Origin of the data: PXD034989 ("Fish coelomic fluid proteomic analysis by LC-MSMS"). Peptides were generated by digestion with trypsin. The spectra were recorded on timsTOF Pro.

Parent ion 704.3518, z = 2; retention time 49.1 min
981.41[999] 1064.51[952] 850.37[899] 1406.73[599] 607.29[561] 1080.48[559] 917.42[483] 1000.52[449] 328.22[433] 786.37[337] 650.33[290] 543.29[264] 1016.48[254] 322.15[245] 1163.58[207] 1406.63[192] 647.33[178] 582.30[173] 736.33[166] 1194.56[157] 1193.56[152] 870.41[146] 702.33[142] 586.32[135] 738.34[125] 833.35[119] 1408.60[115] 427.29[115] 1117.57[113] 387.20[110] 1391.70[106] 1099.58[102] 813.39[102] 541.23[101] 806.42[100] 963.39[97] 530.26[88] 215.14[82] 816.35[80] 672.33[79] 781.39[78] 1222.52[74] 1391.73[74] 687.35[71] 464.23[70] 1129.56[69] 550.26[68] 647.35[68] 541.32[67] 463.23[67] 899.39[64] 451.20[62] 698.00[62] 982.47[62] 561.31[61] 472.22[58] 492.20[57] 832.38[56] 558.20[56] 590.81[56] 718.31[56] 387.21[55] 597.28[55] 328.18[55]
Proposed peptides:
- TLLVMNEGVEM[Oxidation]R (99%)
Mods: oxidation on M11
Monoisotopic mass: 1406.6898 Da
Matched intensity: 53%
Cleavages seen: 9 of 11
Protein: Complement C4-B isoform X1 (c4b, A0A6P6R371)
Protein positions: 917-928
Neutral mass: 1406.689 Da
Residues the ladder does not order: T1-L2, M11-R12
Assignments:
m/z 215.14: b2+
m/z 322.15: y2+
m/z 328.22: b3+
m/z 387.20: y3-CH4SO+
m/z 427.29: b4+
m/z 451.20: y3+
m/z 543.29: y5-CH4SO+
m/z 550.26: y4+
m/z 597.28: y10++
m/z 607.29: y5+
m/z 672.33: y6-CH4SO+
m/z 718.31: y6-H2O+
m/z 736.33: y6+
m/z 786.37: y7-CH4SO+
m/z 833.35: y7-NH3+
m/z 850.37: y7+
m/z 917.42: y8-CH4SO+
m/z 963.39: y8-H2O+
m/z 981.41: y8+
m/z 1016.48: y9-CH4SO+
m/z 1080.48: y9+
m/z 1129.56: y10-CH4SO+
m/z 1193.56: y10+
m/z 1194.56: y10+ iso1